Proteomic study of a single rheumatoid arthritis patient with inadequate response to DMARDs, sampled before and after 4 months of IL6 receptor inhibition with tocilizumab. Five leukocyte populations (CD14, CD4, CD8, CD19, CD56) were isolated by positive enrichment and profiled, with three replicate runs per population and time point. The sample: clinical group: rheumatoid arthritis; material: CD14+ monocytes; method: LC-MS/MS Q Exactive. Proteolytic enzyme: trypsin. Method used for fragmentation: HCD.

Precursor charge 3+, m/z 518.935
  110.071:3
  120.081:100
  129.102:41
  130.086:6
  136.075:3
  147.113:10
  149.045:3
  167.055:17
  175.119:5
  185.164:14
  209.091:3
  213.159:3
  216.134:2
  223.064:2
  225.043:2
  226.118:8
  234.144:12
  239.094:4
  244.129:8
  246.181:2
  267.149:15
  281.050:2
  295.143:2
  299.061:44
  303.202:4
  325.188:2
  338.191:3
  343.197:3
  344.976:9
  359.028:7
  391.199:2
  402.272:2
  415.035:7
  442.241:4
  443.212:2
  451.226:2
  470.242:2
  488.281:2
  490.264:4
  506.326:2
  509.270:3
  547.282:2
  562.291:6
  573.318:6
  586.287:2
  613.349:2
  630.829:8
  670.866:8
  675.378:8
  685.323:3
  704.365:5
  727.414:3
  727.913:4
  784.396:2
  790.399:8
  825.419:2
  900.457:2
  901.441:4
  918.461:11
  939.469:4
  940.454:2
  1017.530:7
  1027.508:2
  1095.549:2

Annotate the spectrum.
m/z 147.113: y1 +K
m/z 234.144: y2 +S
m/z 562.291: y5 +GRD
m/z 675.378: y6 +L
m/z 338.191: y6 2+
m/z 790.399: y7 +D
m/z 918.461: y8 +Q
m/z 1017.530: y9 +V
m/z 509.270: y9 2+
m/z 573.318: y10 2+ +K
m/z 630.829: y11 2+ +D
m/z 704.365: y12 2+ +F
m/z 295.143: b2 +FF
m/z 129.102: y1-H2O
m/z 130.086: y1-NH3
m/z 216.134: y2-H2O
m/z 900.457: y8-H2O
m/z 901.441: y8-NH3
m/z 451.226: y8-NH3 2+
m/z 267.149: a2
m/z 244.129: int DK
m/z 343.197: int DKV
m/z 391.199: int FDK
m/z 442.241: int DLGR
m/z 490.264: int FDKV
m/z 120.081: imm. F

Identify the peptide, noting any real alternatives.
- FFDKVQDLGRDSK, 0.99